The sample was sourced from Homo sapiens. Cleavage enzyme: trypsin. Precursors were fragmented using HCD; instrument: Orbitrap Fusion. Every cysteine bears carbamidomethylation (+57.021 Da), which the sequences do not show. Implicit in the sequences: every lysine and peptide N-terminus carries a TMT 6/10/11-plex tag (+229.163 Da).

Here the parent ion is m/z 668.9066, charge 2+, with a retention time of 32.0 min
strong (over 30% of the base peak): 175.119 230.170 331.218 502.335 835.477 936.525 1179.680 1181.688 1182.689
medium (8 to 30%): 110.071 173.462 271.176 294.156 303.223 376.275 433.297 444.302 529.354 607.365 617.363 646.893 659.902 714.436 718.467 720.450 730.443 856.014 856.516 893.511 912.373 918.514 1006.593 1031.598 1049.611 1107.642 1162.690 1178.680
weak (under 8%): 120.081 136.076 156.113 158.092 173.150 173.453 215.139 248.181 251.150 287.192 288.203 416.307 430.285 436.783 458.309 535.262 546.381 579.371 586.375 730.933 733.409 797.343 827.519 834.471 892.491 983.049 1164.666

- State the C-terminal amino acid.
  R = arginine.

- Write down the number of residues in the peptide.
  A total of 9 residues.

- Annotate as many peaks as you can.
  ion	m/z
immonium Y	136.076
y1-NH3	158.092
y1	175.119
int. TL	215.139
tag ion	230.170
y2-NH3	271.176
y2	288.203
a1	303.223
b1	331.218
a2	416.307
b2	444.302
y4	502.335
a3	579.371
b3	607.365
y5	617.363
parent-H2O(2+)	659.902
b4	720.450
y6	730.443
b5	835.477
y7	893.511
b6-H2O	918.514
b6	936.525
y8	1006.593
b7-H2O	1031.598
b7	1049.611
b8	1162.690

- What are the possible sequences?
  TIYLN[Deamidated]TLLR
Confidence: confident, 99%

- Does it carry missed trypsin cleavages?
  No, none.